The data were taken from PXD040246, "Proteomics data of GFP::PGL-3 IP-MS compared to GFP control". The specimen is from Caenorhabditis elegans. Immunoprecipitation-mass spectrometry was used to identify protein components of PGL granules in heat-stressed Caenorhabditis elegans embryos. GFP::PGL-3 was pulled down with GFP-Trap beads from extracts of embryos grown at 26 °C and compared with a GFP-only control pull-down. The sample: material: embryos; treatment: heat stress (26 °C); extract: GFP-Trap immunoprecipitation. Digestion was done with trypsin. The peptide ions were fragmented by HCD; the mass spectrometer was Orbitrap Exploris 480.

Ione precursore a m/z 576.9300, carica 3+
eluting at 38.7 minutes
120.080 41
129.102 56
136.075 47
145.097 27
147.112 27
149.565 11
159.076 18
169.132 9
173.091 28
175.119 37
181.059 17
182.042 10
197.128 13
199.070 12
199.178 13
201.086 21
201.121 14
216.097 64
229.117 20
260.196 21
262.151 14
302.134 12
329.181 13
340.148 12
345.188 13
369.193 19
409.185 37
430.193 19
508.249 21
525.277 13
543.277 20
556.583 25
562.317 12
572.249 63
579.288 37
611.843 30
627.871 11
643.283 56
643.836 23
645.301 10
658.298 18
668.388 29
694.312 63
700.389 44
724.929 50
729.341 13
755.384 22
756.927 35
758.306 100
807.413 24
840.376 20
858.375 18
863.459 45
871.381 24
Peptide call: TAEQLDAELDAYM[+15.9949]SR
Conf.: very high
Formula: C71H113N19O29S
Calculated mass: 1727.7672 Da
Precursor mass error: +0.5 ppm
Intensity explained: 47%
Cleavages seen: 13 of 14
Protein match: Chromatin target of PRMT1 protein C-terminal domain-containing protein (aly-2, O62183)
Location: 211-225
Precursor neutral mass: 1727.768 Da
Order not fixed by the main ion series: T1-A2
Peaks accounted for:
imm Y 136.075
a2 145.097
b2 173.091
y1 175.119
y2 262.151
b3 302.134
y3-CH4SO 345.188
y3 409.185
b4 430.193
y4-CH4SO 508.249
b5 543.277
y4 572.249
y5-CH4SO 579.288
y5 643.283
b6 658.298
y6-CH4SO 694.312
b7 729.341
y6 758.306
b8-H2O 840.376
b8 858.375
y7 871.381